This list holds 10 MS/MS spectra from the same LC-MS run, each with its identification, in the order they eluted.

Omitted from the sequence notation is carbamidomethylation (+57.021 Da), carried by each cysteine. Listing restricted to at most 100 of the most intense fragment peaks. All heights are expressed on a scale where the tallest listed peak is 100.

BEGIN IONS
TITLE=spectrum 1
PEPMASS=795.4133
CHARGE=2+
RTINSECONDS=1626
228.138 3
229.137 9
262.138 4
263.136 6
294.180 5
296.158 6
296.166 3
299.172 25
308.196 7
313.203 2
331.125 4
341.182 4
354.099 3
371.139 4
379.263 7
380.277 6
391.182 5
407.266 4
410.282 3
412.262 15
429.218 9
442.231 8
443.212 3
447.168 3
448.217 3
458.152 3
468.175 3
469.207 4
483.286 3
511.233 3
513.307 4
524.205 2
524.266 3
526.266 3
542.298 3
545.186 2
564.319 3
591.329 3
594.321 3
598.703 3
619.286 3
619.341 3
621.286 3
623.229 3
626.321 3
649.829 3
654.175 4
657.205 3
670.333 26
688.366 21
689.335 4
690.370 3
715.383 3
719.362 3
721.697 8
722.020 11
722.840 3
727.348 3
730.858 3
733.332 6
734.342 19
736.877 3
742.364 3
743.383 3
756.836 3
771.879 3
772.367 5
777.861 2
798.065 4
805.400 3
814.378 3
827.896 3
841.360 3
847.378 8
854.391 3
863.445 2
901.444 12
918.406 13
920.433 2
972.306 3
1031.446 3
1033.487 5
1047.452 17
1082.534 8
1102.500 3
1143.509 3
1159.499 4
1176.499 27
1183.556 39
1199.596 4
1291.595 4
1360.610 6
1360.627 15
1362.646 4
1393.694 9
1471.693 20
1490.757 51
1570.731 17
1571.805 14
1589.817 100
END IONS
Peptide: VPPLPDAPDPSDKNK - 99%
Modifications: none
Species: Caulobacter vibrioides
Peak identities:
- y6, 688.366
- y11, 1183.556
- y13, 1393.694
- y14, 1490.757
- b3, 294.180
- b4, 407.266
- b6, 619.341
- b7, 690.370
- y14-H2O++, 736.877
- prec, 1589.817

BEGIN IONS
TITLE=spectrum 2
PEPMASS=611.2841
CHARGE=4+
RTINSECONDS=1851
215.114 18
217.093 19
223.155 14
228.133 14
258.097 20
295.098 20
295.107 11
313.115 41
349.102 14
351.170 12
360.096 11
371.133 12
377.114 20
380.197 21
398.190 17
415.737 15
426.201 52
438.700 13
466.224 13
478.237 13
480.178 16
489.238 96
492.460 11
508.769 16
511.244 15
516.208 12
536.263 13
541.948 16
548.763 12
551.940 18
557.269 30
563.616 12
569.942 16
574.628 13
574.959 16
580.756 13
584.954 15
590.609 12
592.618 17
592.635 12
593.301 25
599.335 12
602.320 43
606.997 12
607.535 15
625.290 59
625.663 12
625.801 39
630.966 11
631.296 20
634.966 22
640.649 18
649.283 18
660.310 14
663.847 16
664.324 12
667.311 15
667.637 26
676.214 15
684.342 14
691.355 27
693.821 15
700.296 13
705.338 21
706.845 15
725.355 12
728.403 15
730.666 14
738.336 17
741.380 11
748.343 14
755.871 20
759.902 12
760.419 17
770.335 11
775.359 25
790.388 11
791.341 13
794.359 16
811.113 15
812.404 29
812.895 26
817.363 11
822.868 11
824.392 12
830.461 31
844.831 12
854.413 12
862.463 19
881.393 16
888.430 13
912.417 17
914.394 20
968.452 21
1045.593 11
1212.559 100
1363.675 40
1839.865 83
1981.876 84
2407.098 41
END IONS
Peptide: QSNLCSEIM[Oxidation]LHTGTDHLGQER - 99%
Modifications: oxidation on M9
Species: Caulobacter vibrioides
Peak identities:
- y4, 489.238
- y5, 602.320
- y7, 854.413
- y8++, 478.237
- y10++, 557.269
- y11++, 625.801
- y12, 1363.675
- y13++, 755.871
- y14++, 812.404
- y15+++, 584.954
- y16, 1839.865
- y17+++, 667.311
- y10-NH3++, 548.763
- y17-H2O, 1981.876
- b3-NH3, 313.115
- b4-NH3, 426.201
- b8-H2O, 914.394
- b17-H2O++, 968.452
- internal-CSE, 377.114
- internal-M[Oxidation]LH, 398.190

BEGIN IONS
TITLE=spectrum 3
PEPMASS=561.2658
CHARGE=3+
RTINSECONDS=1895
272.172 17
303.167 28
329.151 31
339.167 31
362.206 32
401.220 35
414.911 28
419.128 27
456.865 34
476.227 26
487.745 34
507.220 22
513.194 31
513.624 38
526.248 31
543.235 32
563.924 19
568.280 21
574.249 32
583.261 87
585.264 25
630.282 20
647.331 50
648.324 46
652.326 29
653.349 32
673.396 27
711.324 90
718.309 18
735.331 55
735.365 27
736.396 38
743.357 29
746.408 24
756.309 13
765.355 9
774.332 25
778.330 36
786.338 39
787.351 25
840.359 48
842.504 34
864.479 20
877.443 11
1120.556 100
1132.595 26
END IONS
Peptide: LVSDAEGAVEGAGGM[Oxidation]FR - 90%
Modifications: oxidation on M15
Species: Caulobacter vibrioides
Peak identities:
- y4, 526.248
- y5, 583.261
- y7, 711.324
- y8, 840.359
- y15++, 735.331
- b8, 743.357

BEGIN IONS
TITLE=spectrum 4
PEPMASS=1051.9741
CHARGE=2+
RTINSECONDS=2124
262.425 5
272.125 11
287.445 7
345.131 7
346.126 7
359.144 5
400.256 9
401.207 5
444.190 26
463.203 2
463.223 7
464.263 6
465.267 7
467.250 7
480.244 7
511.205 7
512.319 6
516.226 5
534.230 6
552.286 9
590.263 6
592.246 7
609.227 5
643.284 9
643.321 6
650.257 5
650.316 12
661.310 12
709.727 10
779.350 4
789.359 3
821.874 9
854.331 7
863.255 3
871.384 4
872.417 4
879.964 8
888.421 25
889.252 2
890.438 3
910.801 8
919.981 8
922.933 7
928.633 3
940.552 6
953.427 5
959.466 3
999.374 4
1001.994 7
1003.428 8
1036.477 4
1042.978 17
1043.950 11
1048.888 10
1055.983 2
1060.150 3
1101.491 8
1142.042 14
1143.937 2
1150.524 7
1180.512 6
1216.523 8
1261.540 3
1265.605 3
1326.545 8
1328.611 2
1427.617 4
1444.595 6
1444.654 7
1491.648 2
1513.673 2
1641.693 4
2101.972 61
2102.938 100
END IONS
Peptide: TCTVQANLDFSSEADM[Oxidation]VAK - 90%
Modifications: oxidation on M16
Species: Caulobacter vibrioides
Peak identities:
- y6, 650.316
- y7, 779.350
- y9, 953.427
- y12, 1328.611
- y14, 1513.673
- b5, 590.263
- b6, 661.310
- b8, 888.421
- b10, 1150.524
- y4-CH4SO, 400.256
- b4-H2O, 444.190
- b6-H2O, 643.284
- b8-NH3, 871.384
- prec-H2O++, 1042.978
- prec, 2102.938
- internal-LDFS, 463.223

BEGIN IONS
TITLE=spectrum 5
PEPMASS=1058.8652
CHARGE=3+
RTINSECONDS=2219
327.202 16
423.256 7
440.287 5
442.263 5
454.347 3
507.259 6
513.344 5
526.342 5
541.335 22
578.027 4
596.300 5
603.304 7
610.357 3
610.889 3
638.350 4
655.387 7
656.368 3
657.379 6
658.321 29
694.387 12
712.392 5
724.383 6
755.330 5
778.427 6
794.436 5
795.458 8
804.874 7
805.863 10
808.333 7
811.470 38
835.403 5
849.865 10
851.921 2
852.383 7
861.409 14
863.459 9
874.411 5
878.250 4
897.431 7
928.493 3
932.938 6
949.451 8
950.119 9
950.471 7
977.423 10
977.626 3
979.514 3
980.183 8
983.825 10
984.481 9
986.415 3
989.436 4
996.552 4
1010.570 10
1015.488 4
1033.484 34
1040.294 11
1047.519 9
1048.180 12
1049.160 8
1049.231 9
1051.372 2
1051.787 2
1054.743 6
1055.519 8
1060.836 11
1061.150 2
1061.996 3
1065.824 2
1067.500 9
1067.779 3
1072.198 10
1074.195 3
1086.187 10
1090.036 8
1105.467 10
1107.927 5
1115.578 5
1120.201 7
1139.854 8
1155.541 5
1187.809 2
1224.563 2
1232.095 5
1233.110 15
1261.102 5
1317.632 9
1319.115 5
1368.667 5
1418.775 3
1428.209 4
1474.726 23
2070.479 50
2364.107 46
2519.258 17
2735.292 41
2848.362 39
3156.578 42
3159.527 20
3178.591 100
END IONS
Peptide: VQVLTNGVGQIDASALSPDHQVATDPGEAER - 90%
Modifications: none
Species: Caulobacter vibrioides
Peak identities:
- y6, 658.321
- y15++, 804.874
- y16++, 861.409
- y20++, 1033.484
- y21++, 1090.036
- y23, 2364.107
- y24++, 1232.095
- y26++, 1317.632
- y27, 2735.292
- y28, 2848.362
- b3, 327.202
- b4, 440.287
- b5, 541.335
- b6, 655.387
- b7, 712.392
- b8, 811.470
- b10, 996.552
- b22++, 1115.578
- y7-H2O, 755.330
- y11-NH3, 1155.541
- b4-NH3, 423.256
- b6-NH3, 638.350
- b7-H2O, 694.387
- b8-NH3, 794.436
- b10-NH3, 979.514
- a5, 513.344

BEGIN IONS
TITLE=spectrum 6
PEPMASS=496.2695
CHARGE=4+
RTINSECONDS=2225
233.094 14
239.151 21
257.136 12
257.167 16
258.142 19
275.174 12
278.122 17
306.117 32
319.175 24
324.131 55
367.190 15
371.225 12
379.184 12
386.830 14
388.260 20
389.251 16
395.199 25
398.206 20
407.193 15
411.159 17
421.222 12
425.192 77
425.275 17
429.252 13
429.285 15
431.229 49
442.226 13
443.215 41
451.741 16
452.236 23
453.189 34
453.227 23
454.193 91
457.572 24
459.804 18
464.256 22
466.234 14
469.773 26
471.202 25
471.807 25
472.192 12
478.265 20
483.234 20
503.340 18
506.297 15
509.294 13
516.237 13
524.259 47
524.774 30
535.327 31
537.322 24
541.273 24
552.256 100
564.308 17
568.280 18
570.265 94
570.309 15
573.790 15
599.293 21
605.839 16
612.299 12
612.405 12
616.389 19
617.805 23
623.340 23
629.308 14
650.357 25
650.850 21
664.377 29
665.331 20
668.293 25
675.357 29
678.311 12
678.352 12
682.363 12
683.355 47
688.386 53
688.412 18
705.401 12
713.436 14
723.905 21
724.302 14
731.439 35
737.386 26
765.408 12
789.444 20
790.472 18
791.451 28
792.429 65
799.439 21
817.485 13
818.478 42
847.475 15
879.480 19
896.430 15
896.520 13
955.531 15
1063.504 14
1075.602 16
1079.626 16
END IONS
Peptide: EGHFVLSSGLHSPVFLQK - 99%
Modifications: none
Species: Caulobacter vibrioides
Peak identities:
- y2, 275.174
- y3, 388.260
- y4, 535.327
- y6, 731.439
- y7, 818.478
- y8, 955.531
- y8++, 478.265
- y12++, 650.357
- b3, 324.131
- b4, 471.202
- b5, 570.265
- b6, 683.355
- y2-NH3, 258.142
- y3-NH3, 371.225
- b3-H2O, 306.117
- b4-H2O, 453.189
- b5-H2O, 552.256
- b6-H2O, 665.331
- b9-H2O, 896.430
- b11-H2O++, 573.790
- internal-HSPV, 421.222
- internal-SPVF, 431.229

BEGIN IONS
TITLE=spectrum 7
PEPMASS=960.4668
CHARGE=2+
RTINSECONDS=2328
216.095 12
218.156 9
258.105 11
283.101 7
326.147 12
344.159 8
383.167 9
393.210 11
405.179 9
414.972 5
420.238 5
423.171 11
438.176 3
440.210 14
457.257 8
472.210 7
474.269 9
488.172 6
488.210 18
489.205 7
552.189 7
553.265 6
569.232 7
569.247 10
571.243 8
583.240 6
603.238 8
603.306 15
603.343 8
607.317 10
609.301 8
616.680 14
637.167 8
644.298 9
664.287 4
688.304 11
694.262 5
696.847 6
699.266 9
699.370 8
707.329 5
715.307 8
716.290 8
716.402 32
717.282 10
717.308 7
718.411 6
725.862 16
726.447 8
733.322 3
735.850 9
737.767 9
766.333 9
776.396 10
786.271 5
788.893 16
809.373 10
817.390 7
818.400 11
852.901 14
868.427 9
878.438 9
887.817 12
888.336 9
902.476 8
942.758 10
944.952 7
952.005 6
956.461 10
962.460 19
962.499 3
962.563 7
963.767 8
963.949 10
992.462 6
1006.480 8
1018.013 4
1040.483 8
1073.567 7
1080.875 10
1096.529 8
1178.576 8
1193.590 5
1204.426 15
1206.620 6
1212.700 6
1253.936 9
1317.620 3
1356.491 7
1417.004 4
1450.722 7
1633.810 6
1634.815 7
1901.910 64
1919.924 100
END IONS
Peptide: ANTGQGGFDGLWLEQQAK - 90%
Modifications: none
Species: Caulobacter vibrioides
Peak identities:
- y4, 474.269
- y5, 603.306
- y6, 716.402
- y7, 902.476
- y14++, 788.893
- y15, 1633.810
- y15++, 817.390
- b4, 344.159
- b5, 472.210
- b8, 733.322
- b13, 1317.620
- y6-NH3, 699.370
- b4-H2O, 326.147
- b7-NH3, 569.232
- b8-H2O, 715.307
- b8-NH3, 716.290
- b10-NH3, 888.336
- prec, 1919.924
- y15 M+1, 1634.815

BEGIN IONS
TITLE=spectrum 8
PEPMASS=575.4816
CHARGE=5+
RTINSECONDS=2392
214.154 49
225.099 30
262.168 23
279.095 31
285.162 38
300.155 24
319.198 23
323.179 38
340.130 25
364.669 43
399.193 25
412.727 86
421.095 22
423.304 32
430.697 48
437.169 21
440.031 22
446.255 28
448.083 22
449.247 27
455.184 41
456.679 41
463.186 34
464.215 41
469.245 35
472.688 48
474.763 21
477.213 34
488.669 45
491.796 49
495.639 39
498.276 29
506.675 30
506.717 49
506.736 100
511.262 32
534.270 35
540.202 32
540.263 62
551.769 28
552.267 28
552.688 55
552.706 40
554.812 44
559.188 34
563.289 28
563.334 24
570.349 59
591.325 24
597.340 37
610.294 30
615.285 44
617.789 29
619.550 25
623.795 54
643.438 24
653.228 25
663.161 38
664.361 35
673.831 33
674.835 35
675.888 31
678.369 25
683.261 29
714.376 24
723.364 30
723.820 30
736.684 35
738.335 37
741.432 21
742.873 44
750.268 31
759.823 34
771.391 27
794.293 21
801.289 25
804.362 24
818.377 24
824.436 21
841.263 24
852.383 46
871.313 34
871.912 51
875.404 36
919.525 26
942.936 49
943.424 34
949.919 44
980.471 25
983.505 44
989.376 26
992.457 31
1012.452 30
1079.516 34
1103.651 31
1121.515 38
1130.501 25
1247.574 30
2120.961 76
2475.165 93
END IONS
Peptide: GLDIPAVSHVFNYDVPHHADDYVHR - 90%
Modifications: none
Species: Caulobacter vibrioides
Peak identities:
- y6, 804.362
- y7, 875.404
- y8, 1012.452
- y8++, 506.736
- y10++, 623.795
- y15++, 942.936
- y16++, 992.457
- y17, 2120.961
- y18+++, 736.684
- y21, 2475.165
- y10-NH3++, 615.285

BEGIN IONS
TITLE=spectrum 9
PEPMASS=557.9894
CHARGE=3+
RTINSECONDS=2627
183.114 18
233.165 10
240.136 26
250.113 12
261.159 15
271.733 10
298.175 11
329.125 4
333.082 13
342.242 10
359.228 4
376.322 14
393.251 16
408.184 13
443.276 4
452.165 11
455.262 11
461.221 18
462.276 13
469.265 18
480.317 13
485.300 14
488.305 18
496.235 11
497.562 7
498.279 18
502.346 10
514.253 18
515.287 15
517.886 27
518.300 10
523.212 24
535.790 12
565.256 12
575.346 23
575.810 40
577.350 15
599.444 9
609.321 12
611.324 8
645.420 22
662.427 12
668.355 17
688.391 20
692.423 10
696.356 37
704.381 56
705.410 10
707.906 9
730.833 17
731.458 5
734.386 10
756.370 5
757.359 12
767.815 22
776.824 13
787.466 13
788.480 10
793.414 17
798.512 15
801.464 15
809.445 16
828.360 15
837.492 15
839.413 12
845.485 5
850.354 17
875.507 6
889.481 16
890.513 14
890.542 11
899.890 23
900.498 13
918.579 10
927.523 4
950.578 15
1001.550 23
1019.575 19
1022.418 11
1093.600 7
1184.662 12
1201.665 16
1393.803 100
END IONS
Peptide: LFPLLSPSIESIEVK - 90%
Modifications: none
Species: Caulobacter vibrioides
Peak identities:
- y4, 488.305
- y6, 704.381
- y9, 1001.550
- y11, 1201.665
- b2, 261.159
- b11, 1184.662
- y10-H2O++, 535.790
- y13-H2O, 1393.803
- b8-H2O, 837.492
- a2, 233.165
- internal-LSP, 298.175
- internal-PSIES, 514.253

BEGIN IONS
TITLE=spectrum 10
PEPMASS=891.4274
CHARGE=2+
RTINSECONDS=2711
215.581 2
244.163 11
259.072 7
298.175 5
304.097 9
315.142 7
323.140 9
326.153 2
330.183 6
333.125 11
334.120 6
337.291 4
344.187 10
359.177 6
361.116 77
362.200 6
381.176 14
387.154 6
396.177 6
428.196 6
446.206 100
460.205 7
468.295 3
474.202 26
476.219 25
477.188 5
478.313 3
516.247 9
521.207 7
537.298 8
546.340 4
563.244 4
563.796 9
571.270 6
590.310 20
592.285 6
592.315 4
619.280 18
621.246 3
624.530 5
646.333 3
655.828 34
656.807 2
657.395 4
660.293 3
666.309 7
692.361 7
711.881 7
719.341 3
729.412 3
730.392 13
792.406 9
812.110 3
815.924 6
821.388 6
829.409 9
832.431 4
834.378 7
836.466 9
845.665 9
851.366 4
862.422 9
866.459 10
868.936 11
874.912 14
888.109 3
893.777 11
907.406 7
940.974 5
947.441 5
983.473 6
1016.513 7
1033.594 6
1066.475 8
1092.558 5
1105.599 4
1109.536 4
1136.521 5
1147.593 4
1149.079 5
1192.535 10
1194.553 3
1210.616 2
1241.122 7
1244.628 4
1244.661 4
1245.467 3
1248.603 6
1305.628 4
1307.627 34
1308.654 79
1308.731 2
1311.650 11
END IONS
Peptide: DMGGIPDIM[Oxidation]FVIDTNK - 99%
Modifications: oxidation on M9
Species: Caulobacter vibrioides
Peak identities:
- y3, 362.200
- y5, 590.310
- y7, 836.466
- y8, 983.473
- y11, 1308.654
- b3, 304.097
- b4, 361.116
- b5, 474.202
- b11, 1192.535
- b12, 1305.628
- y3-H2O, 344.187
- y4-NH3, 460.205
- y10-CH4SO, 1147.593
- y10-NH3, 1194.553
- a4, 333.125
- a5, 446.206
- internal-MGGI, 359.177
- internal-PDIM[Oxidation]FV, 719.341

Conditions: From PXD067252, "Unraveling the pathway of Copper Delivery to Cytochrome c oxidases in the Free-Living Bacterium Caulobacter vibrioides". The sample is from Caulobacter vibrioides NA1000. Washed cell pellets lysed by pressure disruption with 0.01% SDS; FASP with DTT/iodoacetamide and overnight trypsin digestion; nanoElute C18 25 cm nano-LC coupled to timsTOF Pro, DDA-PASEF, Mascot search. The sample: strain: NA1000; material: whole cells. Enzymatic digestion was performed using trypsin. Acquisition was done on timsTOF Pro.